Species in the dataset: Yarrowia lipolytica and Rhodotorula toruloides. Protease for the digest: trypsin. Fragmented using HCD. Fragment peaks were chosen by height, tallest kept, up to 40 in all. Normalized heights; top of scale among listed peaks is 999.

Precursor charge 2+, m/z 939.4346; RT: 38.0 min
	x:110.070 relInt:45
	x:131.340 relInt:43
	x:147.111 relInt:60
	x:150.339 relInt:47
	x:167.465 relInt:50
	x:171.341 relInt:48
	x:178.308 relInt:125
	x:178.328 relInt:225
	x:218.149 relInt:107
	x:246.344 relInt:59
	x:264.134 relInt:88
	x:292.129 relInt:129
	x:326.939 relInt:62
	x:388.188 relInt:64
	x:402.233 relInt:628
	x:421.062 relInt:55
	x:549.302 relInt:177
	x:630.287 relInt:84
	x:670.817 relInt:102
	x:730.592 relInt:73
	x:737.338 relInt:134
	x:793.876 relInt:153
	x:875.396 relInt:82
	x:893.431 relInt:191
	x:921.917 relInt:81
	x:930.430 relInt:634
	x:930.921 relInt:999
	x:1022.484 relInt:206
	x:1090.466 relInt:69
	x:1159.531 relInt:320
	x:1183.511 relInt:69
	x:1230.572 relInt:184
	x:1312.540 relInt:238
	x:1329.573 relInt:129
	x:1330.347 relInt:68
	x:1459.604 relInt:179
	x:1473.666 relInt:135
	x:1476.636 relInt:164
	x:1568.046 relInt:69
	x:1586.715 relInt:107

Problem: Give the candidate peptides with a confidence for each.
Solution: QYIDQAHESGAEFPSAK
Probability: 0.99

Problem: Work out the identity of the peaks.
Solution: 110.070 [imm(H)]; 147.111 [y1]; 218.149 [y2]; 264.134 [a2]; 292.129 [b2]; 388.188 [b3-17]; 402.233 [y4]; 549.302 [y5]; 630.287 [b5-18]; 670.817 [y13-18^2]; 737.338 [y14^2]; 793.876 [y15^2]; 875.396 [y16^2]; 893.431 [y9]; 930.430 [precursor-18^2]; 930.921 [precursor-17^2]; 1022.484 [y10]; 1159.531 [y11]; 1183.511 [b11-17]; 1230.572 [y12]; 1312.540 [b12-17]; 1329.573 [b12]; 1459.604 [b13-17]; 1473.666 [y14]; 1476.636 [b13]; 1586.715 [y15]

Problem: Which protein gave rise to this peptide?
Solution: RHTO0S04e05754g1_1 (RHTO0S_04e05754g, A0A061API3, Rhodotorula toruloides), residues 864 to 880 (other genes whose proteins hold it: 1).

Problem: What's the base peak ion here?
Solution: m/z 930.921, ion precursor-17^2, the whole peptide after loss of ammonia.

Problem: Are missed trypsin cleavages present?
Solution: Count: 0.

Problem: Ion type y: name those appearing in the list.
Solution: y1, y2, y4, y5, y9, y10, y11, y12, y14, y15 and y16.